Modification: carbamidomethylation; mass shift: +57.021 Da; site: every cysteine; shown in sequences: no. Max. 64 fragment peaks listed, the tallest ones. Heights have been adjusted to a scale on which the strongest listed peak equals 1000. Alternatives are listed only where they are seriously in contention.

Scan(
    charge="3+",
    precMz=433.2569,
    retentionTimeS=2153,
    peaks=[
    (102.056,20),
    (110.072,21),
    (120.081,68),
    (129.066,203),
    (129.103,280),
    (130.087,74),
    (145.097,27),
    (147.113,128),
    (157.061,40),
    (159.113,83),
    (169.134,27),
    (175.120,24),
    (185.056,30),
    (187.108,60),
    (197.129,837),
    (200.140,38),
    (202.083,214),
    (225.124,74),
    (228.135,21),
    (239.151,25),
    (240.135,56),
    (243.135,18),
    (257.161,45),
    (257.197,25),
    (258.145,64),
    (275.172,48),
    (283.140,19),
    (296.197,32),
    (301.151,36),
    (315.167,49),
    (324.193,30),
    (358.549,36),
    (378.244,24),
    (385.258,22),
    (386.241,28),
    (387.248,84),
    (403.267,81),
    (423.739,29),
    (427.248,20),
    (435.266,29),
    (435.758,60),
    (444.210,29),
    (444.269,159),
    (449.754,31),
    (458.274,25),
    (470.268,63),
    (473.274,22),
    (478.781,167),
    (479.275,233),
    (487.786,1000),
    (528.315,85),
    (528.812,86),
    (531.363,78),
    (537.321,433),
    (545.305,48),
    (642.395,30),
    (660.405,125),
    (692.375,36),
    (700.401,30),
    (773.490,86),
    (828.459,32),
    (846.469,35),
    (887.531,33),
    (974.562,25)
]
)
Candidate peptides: {"[Gln->pyro-Glu]-QIVSNLEKKQK": 0.50, "[Gln->pyro-Glu]-QLVSNLEKKQK": 0.50}
These differ only by I and L, which have the same mass.
Identified fragments, assuming the first: 487.786 (y8++) | 197.129 (a2) | 537.321 (y9++) | 129.103 (y1-H2O) | 479.275 (y8-NH3++) | 202.083 (int SN) | 478.781 (y8-H2O++) | 444.269 (y7++) | 147.113 (y1) | 660.405 (y5) | 528.812 (y9-NH3++) | 773.490 (y6) | 528.315 (y9-H2O++) | 387.248 (y6++) | 159.113 (int VS-CO) | 403.267 (y3) | 531.363 (y4) | 130.087 (y1-NH3) | 225.124 (b2) | 258.145 (y2-NH3) | 435.758 (y7-NH3++) | 187.108 (int VS) | 315.167 (int SNL) | 275.172 (y2) | 257.161 (y2-H2O) | 200.140 (int NL-CO) | 358.549 (y9+++) | 301.151 (int VSN) | 887.531 (y7) | 296.197 (a3) | 324.193 (b3) | 642.395 (y5-H2O) | 435.266 (y7-H2O++) | 444.210 (int SNLE) | 386.241 (y3-NH3) | 974.562 (y8) | 257.197 (int KK) | 378.244 (y6-H2O++) | 385.258 (y3-H2O) | 228.135 (int NL) | 427.248 (prec-H2O+++) | 102.056 (imm. E) | 283.140 (int VSN-H2O) | 243.135 (int LE)

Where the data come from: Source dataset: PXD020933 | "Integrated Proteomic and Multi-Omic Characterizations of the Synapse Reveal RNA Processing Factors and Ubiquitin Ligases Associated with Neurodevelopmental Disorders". Species in the dataset: Homo sapiens and Mus musculus. The sample: material: cortex; genotype: wild type; treatment: immunoprecipitation with anti-CUL3; time: adult; extract: immunoprecipitate. The proteins underwent trypsin digestion. MS/MS on Q Exactive, fragmentation by HCD.